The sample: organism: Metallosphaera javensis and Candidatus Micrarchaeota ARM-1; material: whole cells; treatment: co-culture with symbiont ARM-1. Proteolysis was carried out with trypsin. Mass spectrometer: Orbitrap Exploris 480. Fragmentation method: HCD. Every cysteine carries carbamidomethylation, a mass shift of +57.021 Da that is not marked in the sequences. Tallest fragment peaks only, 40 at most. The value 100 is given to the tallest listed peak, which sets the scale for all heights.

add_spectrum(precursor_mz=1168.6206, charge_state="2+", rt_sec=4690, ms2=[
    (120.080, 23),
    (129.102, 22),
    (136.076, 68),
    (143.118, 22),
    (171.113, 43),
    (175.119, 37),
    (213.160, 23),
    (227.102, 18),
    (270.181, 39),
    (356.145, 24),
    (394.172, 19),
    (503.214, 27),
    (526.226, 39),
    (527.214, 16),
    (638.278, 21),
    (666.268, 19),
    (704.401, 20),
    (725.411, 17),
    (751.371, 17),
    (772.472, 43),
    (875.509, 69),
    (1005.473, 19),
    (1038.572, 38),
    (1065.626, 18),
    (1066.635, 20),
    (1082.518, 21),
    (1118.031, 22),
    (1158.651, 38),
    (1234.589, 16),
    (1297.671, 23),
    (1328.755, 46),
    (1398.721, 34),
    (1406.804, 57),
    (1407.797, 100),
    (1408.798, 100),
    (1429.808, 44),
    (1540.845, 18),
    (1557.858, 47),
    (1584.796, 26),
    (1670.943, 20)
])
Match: YPEEFIQTGISAIDGLNSLLR
ID confidence: good, 90%
Mods: none
Mass error: +8.8 ppm
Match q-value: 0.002
Precursor neutral mass: 2335.227 Da
Peptide ends: one end was not made by the enzyme
Residues the ladder does not order: Y1-F5, G9-I10, S11-D14, G15-L20
Fragment ions: 175.12 y1 | 772.47 y7 | 1158.65 y11 | 1328.76 y13 | 1429.81 y14 | 1557.86 y15 | 1670.94 y16 | 666.27 b5 | 1540.85 y15-NH3 | 638.28 a5 | 356.15 PEE internal | 503.21 PEEF internal | 120.08 imm. F | 136.08 imm. Y